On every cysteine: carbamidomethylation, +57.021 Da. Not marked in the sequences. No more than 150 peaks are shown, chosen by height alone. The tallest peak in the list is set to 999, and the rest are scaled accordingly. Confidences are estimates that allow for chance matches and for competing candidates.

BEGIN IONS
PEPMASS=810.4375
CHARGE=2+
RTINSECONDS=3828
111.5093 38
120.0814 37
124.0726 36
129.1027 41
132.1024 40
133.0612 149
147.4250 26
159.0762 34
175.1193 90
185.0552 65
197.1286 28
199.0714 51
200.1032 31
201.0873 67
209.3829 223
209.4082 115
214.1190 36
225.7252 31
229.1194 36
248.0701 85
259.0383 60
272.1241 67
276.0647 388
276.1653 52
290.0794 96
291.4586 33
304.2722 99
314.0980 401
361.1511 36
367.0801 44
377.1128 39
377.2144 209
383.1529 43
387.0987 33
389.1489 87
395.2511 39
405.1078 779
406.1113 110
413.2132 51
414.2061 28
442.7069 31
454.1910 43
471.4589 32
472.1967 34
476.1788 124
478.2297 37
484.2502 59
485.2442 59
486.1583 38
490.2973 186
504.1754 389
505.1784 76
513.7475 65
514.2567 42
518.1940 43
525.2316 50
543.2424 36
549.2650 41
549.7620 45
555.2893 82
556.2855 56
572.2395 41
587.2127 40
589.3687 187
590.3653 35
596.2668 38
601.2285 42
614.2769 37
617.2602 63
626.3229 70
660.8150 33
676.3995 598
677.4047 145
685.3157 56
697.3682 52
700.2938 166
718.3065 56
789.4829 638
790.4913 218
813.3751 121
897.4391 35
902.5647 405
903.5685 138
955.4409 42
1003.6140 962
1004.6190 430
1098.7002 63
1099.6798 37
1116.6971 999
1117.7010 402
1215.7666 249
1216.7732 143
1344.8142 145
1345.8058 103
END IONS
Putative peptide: DCEVLTLLSVLTTR - 99%
Modifications: only the fixed ones | Elemental formula: C69H122N18O24S | Mass error: +0.3 ppm | Intensity explained: 72% | Backbone bonds with an ion: 12 of 13 | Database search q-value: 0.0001 | Measured neutral mass: 1618.860 Da | Residues the ladder does not order: D1-C2
Interpreted peaks: 1116.6971 y10, 1003.6140 y9, 405.1078 b3, 789.4829 y7, 676.3995 y6, 1004.6190 y9 iso1, 902.5647 y8, 1117.7010 y10 iso1, 504.1754 b4, 276.0647 b2, 1215.7666 y11, 790.4913 y7 iso1, 377.2144 y3, 589.3687 y5, 490.2973 y4, 700.2938 b6-H2O, 1344.8142 y12, 677.4047 y6 iso1, 1216.7732 y11 iso1, 903.5685 y8 iso1, 476.1788 a4, 813.3751 b7-H2O, 406.1113 b3 iso1, 290.0794 internal CE, 175.1193 y1, 389.1489 internal CEV, 248.0701 a2, 505.1784 b4 iso1, 617.2602 b5, 718.3065 b6, 276.1653 y2, 377.1128 a3, 1099.6798 y10-NH3, 229.1194 internal EV, 387.0987 b3-H2O

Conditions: The analysed material came from Toxoplasma gondii GT1. Conditions of this sample: material: tachyzoites. The proteins were cleaved with trypsin. Instrument: Q Exactive.